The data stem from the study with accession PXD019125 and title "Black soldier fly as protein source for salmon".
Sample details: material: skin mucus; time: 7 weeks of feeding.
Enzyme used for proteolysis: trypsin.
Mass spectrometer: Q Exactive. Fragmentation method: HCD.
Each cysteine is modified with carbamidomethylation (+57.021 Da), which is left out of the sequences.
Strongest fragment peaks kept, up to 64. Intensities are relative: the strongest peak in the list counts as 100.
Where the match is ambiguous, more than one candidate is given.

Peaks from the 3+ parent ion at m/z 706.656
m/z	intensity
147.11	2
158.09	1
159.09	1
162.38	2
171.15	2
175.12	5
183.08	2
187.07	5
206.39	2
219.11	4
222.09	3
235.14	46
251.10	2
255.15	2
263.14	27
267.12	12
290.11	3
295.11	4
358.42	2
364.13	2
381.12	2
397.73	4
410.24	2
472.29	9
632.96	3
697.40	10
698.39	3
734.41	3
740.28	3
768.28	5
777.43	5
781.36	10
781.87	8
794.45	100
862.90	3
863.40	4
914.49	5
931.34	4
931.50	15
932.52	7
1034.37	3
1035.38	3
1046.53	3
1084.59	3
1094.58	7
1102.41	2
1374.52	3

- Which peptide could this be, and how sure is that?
  VYMYSGYCYHPPQPTVR, probability 0.99

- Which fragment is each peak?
  158.09 [y1-NH3]; 175.12 [y1]; 235.14 [a2]; 263.14 [b2]; 267.12 [int(YM-CO)]; 295.11 [int(YM)]; 381.12 [int(GYC)]; 397.73 [y7^2+]; 472.29 [y4]; 697.40 [y6]; 777.43 [y7-NH3]; 781.36 [y13^2+]; 794.45 [y7]; 862.90 [y14^2+]; 863.40 [y14^2+ 13C]; 914.49 [y8-NH3]; 931.50 [y8]; 1094.58 [y9]

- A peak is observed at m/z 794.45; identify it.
  m/z 794.45: y7, the last 7 residues (PPQPTVR), charge 1+.

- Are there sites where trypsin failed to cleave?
  There are none.

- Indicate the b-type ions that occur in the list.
  b2.